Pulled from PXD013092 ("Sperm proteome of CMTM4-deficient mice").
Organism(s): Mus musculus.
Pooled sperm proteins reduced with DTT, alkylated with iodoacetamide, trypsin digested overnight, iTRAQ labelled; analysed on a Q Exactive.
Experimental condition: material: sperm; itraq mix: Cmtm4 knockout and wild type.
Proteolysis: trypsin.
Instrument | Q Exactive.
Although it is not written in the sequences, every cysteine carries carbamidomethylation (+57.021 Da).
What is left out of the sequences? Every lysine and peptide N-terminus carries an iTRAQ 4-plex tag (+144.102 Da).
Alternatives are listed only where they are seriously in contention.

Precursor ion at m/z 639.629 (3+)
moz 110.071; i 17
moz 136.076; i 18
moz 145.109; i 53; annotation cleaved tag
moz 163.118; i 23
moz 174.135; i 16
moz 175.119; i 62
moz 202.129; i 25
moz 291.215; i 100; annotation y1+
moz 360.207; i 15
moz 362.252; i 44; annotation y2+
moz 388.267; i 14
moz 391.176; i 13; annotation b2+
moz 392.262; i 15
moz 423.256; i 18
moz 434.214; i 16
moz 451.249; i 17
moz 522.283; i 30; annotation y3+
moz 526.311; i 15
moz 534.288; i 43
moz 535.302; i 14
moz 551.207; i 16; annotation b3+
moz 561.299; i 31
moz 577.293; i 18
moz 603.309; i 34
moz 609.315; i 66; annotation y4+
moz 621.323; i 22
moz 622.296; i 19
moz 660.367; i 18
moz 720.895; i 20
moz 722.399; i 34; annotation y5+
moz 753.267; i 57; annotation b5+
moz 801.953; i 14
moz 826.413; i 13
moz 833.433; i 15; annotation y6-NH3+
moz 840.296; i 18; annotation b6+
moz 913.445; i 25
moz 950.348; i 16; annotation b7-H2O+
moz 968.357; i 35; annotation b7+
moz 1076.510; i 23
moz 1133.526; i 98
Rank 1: MDCSDSQVQLSCAK
How sure: secure
Also possible: -
Chemical formula: C70[13C]6H129N21[15N]2O28S3 | Calculated mass: 1915.8682 Da | Bond coverage: 10 of 13 | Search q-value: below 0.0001 | Protein match: Leucine rich repeat containing 37 (Lrrc37, A2A9H6) | Residues: 3459-3472 | Species: Mus musculus | Neutral mass: 1915.865 Da | Residues the ladder does not order: M1-D2, S4-D5, V8-Q9